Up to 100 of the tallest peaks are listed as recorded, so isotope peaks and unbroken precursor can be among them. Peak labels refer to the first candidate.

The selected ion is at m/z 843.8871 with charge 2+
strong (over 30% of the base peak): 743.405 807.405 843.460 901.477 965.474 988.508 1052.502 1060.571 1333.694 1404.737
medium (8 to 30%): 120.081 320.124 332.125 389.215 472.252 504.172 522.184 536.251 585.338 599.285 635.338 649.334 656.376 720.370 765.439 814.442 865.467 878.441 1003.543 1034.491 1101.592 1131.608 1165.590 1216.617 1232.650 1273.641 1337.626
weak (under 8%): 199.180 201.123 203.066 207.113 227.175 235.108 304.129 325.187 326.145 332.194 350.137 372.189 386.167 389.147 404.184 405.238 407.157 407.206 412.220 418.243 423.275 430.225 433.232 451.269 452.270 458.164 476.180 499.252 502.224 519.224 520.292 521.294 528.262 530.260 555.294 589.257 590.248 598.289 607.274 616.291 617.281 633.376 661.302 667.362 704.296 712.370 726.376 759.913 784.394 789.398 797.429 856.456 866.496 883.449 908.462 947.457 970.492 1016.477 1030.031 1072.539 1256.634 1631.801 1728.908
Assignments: 332.194 y3, 389.215 y4, 536.251 y5, 649.334 y6, 720.370 y7, 807.405 y8, 878.441 y9, 965.474 y10, 1052.502 y11, 1165.590 y12, 1337.626 y14, 203.066 b2, 350.137 b3, 407.157 b4, 522.184 b5, 201.123 y2-NH3, 372.189 y4-NH3, 472.252 y5-CH4SO, 519.224 y5-NH3, 585.338 y6-CH4SO, 656.376 y7-CH4SO, 743.405 y8-CH4SO, 789.398 y8-H2O, 814.442 y9-CH4SO, 901.477 y10-CH4SO, 947.457 y10-H2O, 988.508 y11-CH4SO, 1034.491 y11-H2O, 1101.592 y12-CH4SO, 1216.617 y13-CH4SO, 1273.641 y14-CH4SO, 332.125 b3-H2O, 389.147 b4-H2O, 504.172 b5-H2O, 704.296 b7-H2O, 320.124 internal-FGD, 120.081 immonium F
Interpretation: DSFGDLSSASAIM(ox)GNAK (high, 99%)
Modified residues: oxidation on M13
Molecular formula: C69H111N19O28S
Monoisotopic mass: 1685.7567 Da
Error: +1.8 ppm
Share of listed intensity explained: 62%
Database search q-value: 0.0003
Measured neutral mass: 1685.760 Da
Termini: one end was not made by the enzyme
Order not shown by the fragments: D1-S2, N15-K17

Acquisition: The sample is from Mus musculus. Experimental condition: strain: CBB6F1; material: mandible (dentary); genotype: wild type; treatment: post-mortem at 21 °C; time: 24 h post-mortem. The digest was prepared with trypsin. The mass spectrometer used for acquisition was Q Exactive.